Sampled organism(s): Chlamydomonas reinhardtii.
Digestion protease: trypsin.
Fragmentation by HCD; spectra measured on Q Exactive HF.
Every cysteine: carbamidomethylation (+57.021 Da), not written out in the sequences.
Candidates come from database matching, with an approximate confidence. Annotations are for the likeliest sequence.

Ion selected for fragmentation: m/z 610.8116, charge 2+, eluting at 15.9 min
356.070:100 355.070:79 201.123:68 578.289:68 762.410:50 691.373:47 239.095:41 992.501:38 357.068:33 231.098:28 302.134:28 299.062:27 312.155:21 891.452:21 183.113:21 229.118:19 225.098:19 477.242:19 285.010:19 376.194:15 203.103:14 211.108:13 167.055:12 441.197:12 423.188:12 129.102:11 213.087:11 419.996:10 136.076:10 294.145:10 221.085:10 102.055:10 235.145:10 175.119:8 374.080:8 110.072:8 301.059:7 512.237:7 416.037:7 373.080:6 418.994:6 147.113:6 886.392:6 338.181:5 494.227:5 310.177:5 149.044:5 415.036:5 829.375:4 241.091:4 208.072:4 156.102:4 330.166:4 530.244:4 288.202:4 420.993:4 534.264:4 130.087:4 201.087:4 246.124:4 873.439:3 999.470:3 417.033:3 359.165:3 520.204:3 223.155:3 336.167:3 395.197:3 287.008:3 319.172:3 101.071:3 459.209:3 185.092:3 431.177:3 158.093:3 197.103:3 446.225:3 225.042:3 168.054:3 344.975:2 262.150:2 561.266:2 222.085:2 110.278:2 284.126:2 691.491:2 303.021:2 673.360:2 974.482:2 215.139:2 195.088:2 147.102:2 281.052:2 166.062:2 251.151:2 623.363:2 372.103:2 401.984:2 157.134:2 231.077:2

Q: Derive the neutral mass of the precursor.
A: With 1.00728 as the proton mass, (m/z − 1.00728) × 2 = 1219.609 Da.

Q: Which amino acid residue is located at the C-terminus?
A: R = arginine.

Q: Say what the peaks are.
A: 175.12 is y(1) +R | 262.15 is y(2) +S | 319.17 is y(3) +G | 376.19 is y(4) +G | 477.24 is y(5) +T | 578.29 is y(6) +T | 691.37 is y(7) +I | 762.41 is y(8) +A | 891.45 is y(9) +E | 992.50 is y(10) +T | 229.12 is b(2) +EV | 330.17 is b(3) +T | 459.21 is b(4) +E | 530.24 is b(5) +A | 158.09 is y(1)-NH3 | 359.17 is y(4)-NH3 | 561.27 is y(6)-NH3 | 673.36 is y(7)-H2O | 873.44 is y(9)-H2O | 974.48 is y(10)-H2O | 211.11 is b(2)-H2O | 312.16 is b(3)-H2O | 441.20 is b(4)-H2O | 512.24 is b(5)-H2O | 102.06 is a(1) | 201.12 is a(2) | 284.13 is int(TEA-H2O) | 302.13 is int(TEA)

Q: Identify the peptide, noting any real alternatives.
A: EVTEAITTGGSR
P(correct): 99%